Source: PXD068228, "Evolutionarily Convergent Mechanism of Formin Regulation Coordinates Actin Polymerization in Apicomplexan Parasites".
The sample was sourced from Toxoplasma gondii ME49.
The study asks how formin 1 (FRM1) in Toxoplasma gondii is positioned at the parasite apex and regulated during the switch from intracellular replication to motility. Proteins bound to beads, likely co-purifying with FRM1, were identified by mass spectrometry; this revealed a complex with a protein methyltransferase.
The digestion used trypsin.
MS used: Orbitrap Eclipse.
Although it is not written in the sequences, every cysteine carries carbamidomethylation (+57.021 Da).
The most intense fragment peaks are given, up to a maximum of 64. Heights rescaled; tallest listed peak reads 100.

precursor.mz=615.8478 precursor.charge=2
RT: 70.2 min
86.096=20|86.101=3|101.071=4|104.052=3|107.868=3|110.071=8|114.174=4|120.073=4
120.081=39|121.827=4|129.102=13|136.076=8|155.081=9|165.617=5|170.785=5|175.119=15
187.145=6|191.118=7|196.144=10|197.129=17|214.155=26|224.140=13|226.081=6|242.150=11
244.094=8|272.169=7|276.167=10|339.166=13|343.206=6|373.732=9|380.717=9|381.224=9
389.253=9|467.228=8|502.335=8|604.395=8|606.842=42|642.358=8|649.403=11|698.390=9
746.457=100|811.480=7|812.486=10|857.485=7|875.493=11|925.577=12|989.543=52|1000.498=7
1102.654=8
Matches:
#1 QLNEPFLITR | almost certain
Precursor mass error: +3.4 ppm
Intensity explained: 67%
Protein match: Uncharacterized protein (TGME49_297900, S8GK08)
Residues: 638-647
Organism: Toxoplasma gondii
Observed mass: 1229.681 Da
Order not shown by the fragments: Q1-L2
Peak labels:
86.096=20 (immonium L/I)|86.101=3 (n/a)|101.071=4 (a1)|104.052=3 (n/a)|107.868=3 (n/a)|110.071=8 (n/a)|114.174=4 (n/a)|120.073=4 (n/a)
120.081=39 (immonium F)|121.827=4 (n/a)|129.102=13 (n/a)|136.076=8 (n/a)|155.081=9 (n/a)|165.617=5 (n/a)|170.785=5 (n/a)|175.119=15 (y1)
187.145=6 (n/a)|191.118=7 (n/a)|196.144=10 (n/a)|197.129=17 (n/a)|214.155=26 (a2)|224.140=13 (b2-H2O)|226.081=6 (int(NE-H2O))|242.150=11 (b2)
244.094=8 (int(NE))|272.169=7 (n/a)|276.167=10 (y2)|339.166=13 (b3-NH3)|343.206=6 (n/a)|373.732=9 (y6++)|380.717=9 (n/a)|381.224=9 (n/a)
389.253=9 (y3)|467.228=8 (b4-H2O)|502.335=8 (y4)|604.395=8 (n/a)|606.842=42 (parent-H2O++)|642.358=8 (n/a)|649.403=11 (y5)|698.390=9 (n/a)
746.457=100 (y6)|811.480=7 (n/a)|812.486=10 (n/a)|857.485=7 (y7-H2O)|875.493=11 (y7)|925.577=12 (n/a)|989.543=52 (y8)|1000.498=7 (n/a)
1102.654=8 (n/a)